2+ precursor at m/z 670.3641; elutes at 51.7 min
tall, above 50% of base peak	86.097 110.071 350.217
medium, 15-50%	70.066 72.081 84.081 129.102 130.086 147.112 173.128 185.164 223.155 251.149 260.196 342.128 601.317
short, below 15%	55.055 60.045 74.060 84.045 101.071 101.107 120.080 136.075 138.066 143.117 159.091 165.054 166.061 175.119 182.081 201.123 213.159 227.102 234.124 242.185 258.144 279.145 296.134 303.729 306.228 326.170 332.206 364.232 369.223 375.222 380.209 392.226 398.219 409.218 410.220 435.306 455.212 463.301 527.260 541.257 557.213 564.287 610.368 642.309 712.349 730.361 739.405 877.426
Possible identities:
1. VLHLFEPEDLK - 99%
Modifications: none | Chemical formula: C63H98N14O18 | Error: -3.5 ppm | Cleavages seen: 8 of 10 | Observed mass: 1338.714 Da | Order taken from the database: V1-L2, P7-E8
Peak annotations: 70.066: imm. P, 72.081: imm. V, 84.045: imm. E-H2O, 84.081: imm. K-NH3, 86.097: imm. L/I, 101.107: imm. K, 110.071: imm. H, 120.080: imm. F, 129.102: y1-H2O, 130.086: y1-NH3, 147.112: y1, 185.164: a2, 213.159: b2, 223.155: int LH-CO, 227.102: int EP, 242.185: y2-H2O, 251.149: int LH, 260.196: y2, 332.206: b3-H2O, 342.128: int PED, 350.217: b3, 364.232: int LHL, 375.222: y3, 398.219: int HLF, 435.306: a4, 455.212: int PEDL, 463.301: b4, 527.260: int HLFE, 564.287: y9 2+, 601.317: y5, 610.368: b5, 712.349: y6-H2O, 730.361: y6, 739.405: b6, 877.426: y7

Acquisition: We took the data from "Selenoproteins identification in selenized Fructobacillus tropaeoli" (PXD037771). Material from Fructobacillus tropaeoli was analysed. Sample conditions: strain: CRL 2034; material: cell-free extract; medium: MRSf; time: 24 h growth; extract: size-exclusion chromatography selenium peak fraction, trypsin digest. Protein digestion was performed with trypsin. Which instrument and fragmentation? Q Exactive HF and HCD.